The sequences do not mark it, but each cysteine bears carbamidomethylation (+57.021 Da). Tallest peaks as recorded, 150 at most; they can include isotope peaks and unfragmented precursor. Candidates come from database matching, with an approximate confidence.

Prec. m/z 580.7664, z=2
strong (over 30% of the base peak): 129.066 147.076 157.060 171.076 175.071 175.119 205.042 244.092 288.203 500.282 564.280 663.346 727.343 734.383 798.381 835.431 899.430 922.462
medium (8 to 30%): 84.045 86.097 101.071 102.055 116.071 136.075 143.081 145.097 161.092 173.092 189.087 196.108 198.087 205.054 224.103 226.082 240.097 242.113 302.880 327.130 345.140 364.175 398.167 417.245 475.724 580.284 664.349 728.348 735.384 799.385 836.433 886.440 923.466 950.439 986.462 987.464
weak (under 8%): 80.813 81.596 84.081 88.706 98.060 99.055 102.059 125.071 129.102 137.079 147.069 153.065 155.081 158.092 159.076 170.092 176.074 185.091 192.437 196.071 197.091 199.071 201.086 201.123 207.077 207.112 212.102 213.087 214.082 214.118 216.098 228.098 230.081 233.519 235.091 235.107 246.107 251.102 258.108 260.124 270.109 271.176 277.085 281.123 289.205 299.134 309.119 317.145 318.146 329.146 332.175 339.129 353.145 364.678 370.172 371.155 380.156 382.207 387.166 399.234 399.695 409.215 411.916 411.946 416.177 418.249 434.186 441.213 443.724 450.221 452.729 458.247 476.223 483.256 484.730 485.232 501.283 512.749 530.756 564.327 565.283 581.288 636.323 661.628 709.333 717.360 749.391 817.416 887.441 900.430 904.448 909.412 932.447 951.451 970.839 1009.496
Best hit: SSSTAYM[Oxidation]ELR - high, 99%
PTMs: oxidation on M7
Molecular formula: C47H77N13O19S
Calculated monoisotopic mass: 1159.5179 Da
Error: +0.3 ppm
Bonds covered: 8 of 9
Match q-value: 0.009
Peak annotations: y1 = 175.119, y2 = 288.203, y3 = 417.245, y4 = 564.280, y5 = 727.343, y5++ = 364.175, y6 = 798.381, y6++ = 399.695, y7 = 899.430, y7++ = 450.221, y8 = 986.462, b2 = 175.071, b5 = 434.186, y1-NH3 = 158.092, y2-NH3 = 271.176, y3-H2O = 399.234, y4-CH4SO = 500.282, y5-CH4SO = 663.346, y5-H2O = 709.333, y5-CH4SO++ = 332.175, y6-CH4SO = 734.383, y7-CH4SO = 835.431, y7-H2O++ = 441.213, y8-CH4SO = 922.462, y8-H2O++ = 484.730, y9-CH4SO = 1009.496, b2-H2O = 157.060, b3-H2O = 244.092, b4-H2O = 345.140, b5-H2O = 416.177, a2 = 147.076, int(TA-CO) = 145.097, int(TA-H2O) = 155.081, int(ST-CO) = 161.092, int(ST-H2O) = 171.076, int(TA) = 173.092, int(ST) = 189.087, int(AY-CO) = 207.112, int(AY) = 235.107, int(STA-H2O) = 242.113, int(STA) = 260.124, int(M[Oxidation]E) = 277.085, Imm-E-H2O = 84.045, Imm-L/I = 86.097, Imm-E = 102.055, Imm-Y = 136.075, Imm-Y M+1 = 137.079, b2 M+1 = 176.074, y2 M+1 = 289.205, y5++ M+1 = 364.678, y3 M+1 = 418.249, y8-H2O++ M+1 = 485.232, y4-CH4SO M+1 = 501.283, y4 M+1 = 565.283, y5-CH4SO M+1 = 664.349, y5 M+1 = 728.348, y6-CH4SO M+1 = 735.384, y6 M+1 = 799.385, y7-CH4SO M+1 = 836.433, y7 M+1 = 900.430, y8-CH4SO M+1 = 923.466, y8 M+1 = 987.464

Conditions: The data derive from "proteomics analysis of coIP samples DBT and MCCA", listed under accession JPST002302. Biological source: Mus musculus. Recorded for this sample: treatment: IgG control pull-down. The protease used was trypsin. Peptides were fragmented with HCD and the spectra were recorded on Q Exactive.